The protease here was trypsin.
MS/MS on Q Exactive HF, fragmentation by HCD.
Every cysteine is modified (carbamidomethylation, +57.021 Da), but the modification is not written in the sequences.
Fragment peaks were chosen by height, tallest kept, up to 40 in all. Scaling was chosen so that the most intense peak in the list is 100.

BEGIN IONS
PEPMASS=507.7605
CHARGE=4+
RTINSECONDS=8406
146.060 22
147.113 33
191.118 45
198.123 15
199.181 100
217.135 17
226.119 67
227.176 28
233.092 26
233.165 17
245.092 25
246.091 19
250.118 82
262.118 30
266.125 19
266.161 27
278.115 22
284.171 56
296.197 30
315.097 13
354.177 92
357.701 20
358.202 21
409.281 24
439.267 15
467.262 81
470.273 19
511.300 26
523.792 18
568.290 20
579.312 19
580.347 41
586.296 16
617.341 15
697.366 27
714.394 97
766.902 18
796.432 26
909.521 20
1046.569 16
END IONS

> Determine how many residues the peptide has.
Residue count: 17.

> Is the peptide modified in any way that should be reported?
No.

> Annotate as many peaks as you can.
147.11 (y1), 511.30 (y4), 697.37 (y6), 796.43 (y7), 909.52 (y8), 1046.57 (y9), 523.79 (y9++), 766.90 (y13++), 278.12 (b2), 579.31 (y10-NH3++), 250.12 (a2)

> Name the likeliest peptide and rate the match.
NYAFNMLQHLVADHQVK (confident)

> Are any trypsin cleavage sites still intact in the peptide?
No missed sites.